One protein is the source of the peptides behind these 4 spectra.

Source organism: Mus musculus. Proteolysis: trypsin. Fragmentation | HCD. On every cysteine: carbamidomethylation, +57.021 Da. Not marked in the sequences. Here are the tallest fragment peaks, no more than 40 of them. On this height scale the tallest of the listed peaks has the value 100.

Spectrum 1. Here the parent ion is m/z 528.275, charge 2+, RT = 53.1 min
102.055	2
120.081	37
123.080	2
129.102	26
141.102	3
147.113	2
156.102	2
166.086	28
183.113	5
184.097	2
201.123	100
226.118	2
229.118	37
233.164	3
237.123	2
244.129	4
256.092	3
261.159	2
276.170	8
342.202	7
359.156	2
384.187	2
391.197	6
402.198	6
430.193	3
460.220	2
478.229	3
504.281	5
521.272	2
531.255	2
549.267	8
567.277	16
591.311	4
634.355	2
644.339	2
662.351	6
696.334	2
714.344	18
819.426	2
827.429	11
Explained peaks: 166.086 y1 +F | 237.123 y2 +A | 567.277 y5 +KDS | 714.344 y6 +F | 827.429 y7 +L | 229.118 b2 +DL | 342.202 b3 +L | 819.426 b7 | 549.267 y5-H2O | 696.334 y6-H2O | 201.123 a2 | 233.164 internal LF-CO | 244.129 internal KD | 261.159 internal LF | 276.170 internal FK | 391.197 internal FKD | 402.198 internal KDSA | 478.229 internal FKDS | 504.281 internal LFKD | 120.081 Imm-F
Likeliest peptide: DLLFKDSAF, 99%

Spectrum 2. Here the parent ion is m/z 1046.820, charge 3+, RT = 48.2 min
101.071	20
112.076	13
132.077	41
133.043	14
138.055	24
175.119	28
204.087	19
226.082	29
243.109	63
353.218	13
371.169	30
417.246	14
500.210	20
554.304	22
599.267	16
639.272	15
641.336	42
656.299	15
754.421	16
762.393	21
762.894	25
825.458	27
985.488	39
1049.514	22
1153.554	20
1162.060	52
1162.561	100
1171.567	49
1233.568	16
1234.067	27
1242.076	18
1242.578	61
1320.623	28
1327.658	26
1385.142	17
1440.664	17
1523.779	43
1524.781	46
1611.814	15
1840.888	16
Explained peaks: 175.119 y1 +R | 417.246 y3 +LE | 554.304 y4 +H | 641.336 y5 +S | 754.421 y6 +L | 825.458 y7 +A | 985.488 y8 +C | 1171.567 y9 +W | 1327.658 y10 +K[+27.9949] | 1523.779 y12 +PV | 762.393 y12++ | 1162.060 y20++ | 1242.076 y21++ +C | 243.109 b2 +NQ | 371.169 b3 +Q | 500.210 b4 +E | 656.299 b6 +GV | 1153.554 y9-H2O | 1233.568 y21-NH3++ | 226.082 b2-NH3 | 639.272 b6-NH3 | 353.218 internal PVK[+27.9949] | 599.267 internal PEGSID | 101.071 Imm-Q | 133.043 Imm-C(cam) | 762.894 y12++ isotope | 1162.561 y20++ isotope | 1234.067 y21-NH3++ isotope | 1524.781 y12 isotope
Likeliest peptide: NQQEGVCPEGSIDNSPVK[+27.9949]WCALSHLER, 90%

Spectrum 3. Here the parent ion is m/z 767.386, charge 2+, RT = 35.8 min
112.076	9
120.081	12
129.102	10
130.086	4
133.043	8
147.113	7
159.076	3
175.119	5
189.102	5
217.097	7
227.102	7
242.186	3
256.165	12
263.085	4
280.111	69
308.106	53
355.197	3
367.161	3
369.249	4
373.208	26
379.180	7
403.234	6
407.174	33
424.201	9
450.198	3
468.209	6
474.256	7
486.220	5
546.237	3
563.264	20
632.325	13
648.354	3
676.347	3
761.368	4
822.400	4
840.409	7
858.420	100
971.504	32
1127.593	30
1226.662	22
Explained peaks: 147.113 y1 +K | 373.208 y3 +PE | 474.256 y4 +T | 632.325 y6 +GT | 761.368 y7 +E | 858.420 y8 +P | 971.504 y9 +L | 1127.593 y10 +K[+27.9949] | 1226.662 y11 +V | 308.106 b2 +CF | 407.174 b3 +V | 563.264 b4 +K[+27.9949] | 676.347 b5 +L | 129.102 y1-H2O | 130.086 y1-NH3 | 355.197 y3-H2O | 840.409 y8-H2O | 546.237 b4-NH3 | 133.043 a1 | 280.111 a2 | 379.180 a3 | 648.354 a5 | 159.076 internal GT | 227.102 internal PE | 256.165 internal VK[+27.9949] | 369.249 internal VK[+27.9949]L | 403.234 internal FVK[+27.9949] | 486.220 internal PEGTT | 120.081 Imm-F
Likeliest peptide: CFVK[+27.9949]LPEGTTPEK, 90%

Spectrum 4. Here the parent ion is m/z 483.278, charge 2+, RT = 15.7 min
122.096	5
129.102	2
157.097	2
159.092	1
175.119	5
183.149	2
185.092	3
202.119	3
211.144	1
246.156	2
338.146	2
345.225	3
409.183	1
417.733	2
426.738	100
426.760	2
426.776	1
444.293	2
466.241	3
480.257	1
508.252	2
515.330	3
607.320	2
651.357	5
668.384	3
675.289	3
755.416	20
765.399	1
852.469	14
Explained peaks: 175.119 y1 +R | 246.156 y2 +A | 345.225 y3 +V | 444.293 y4 +V | 515.330 y5 +A | 668.384 y6 +H[+15.9949] | 755.416 y7 +S | 852.469 y8 +P | 426.738 y8++ | 211.144 b2 +IP | 651.357 y6-NH3 | 417.733 y8-H2O++ | 183.149 a2 | 157.097 internal PS-CO | 185.092 internal PS | 338.146 internal PSH[+15.9949] | 409.183 internal PSH[+15.9949]A | 508.252 internal PSH[+15.9949]AV | 607.320 internal PSH[+15.9949]AVV
Likeliest peptide: IPSH[+15.9949]AVVAR, 90%

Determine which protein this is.
Serotransferrin (Tf, Q921I1).

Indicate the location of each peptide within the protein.
IPSHAVVAR (265-273), DLLFKDSAF (311-319), NQQEGVCPEGSIDNSPVKWCALSHLER (344-370), CFVKLPEGTTPEK (655-667).

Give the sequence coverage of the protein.
58 of 697 residues; coverage 8%.